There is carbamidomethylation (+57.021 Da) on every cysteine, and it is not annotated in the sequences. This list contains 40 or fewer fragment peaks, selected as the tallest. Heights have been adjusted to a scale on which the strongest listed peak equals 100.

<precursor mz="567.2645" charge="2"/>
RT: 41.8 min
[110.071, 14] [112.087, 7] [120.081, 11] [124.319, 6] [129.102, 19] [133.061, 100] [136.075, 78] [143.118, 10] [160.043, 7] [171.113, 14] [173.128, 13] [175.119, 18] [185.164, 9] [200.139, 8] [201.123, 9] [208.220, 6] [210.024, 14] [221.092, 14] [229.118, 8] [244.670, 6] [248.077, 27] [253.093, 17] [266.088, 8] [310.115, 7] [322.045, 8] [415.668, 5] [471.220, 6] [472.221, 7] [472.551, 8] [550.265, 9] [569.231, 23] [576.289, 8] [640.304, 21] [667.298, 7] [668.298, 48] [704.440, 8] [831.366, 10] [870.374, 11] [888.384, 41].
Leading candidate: DHGTTGVYGLN, probability 0.99
PTMs: none
Formula: C48H72N14O18
Precursor error: -0.4 ppm
Explained intensity: 64%
Bonds covered: 7 of 10
Cleavage: one end was not made by the enzyme
Order taken from the database: D1-H2, T4-G6
Peak labels: 133.06 = y1, 136.08 = imm Y, 668.30 = b7, 888.38 = b9, 569.23 = b6, 640.30 = a7, 253.09 = b2, 110.07 = imm H, 171.11 = int. GL, 221.09 = int. YG, 870.37 = b9-H2O, 143.12 = int. GL-CO, 831.37 = b8, 229.12 = y2-NH3, 310.12 = b3

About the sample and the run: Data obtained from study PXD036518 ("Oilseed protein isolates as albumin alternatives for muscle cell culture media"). The sample: organism: Glycine max; material: soybean protein isolate; extract: alkaline extraction, acid precipitation, soluble at pH 7.2, ultrafiltration 3 kDa. The proteins had been digested by trypsin. Peptides were fragmented with HCD and the spectra were recorded on Orbitrap Exploris 480.